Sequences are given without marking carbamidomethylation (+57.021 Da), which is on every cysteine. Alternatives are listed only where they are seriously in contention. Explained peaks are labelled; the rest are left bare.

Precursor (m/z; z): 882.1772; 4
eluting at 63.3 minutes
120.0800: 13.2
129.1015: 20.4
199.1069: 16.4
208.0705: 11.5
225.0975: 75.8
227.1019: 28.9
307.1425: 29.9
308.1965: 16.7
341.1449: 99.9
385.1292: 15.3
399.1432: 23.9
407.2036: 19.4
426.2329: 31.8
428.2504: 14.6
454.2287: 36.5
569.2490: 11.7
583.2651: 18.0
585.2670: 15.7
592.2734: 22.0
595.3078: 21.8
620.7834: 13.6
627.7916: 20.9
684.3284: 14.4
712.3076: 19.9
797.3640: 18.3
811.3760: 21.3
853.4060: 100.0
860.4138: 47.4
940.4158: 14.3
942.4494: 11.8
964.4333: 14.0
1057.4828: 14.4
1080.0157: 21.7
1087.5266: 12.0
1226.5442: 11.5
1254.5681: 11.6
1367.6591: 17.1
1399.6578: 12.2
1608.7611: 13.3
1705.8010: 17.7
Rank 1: no peptide assigned

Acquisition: The material is from Mus musculus. Sample details: material: keratinocytes; genotype: Cre-inducible TurboID-MAP3K1 transgenic. Digestion enzyme: trypsin. Which instrument and fragmentation? Orbitrap Eclipse and HCD.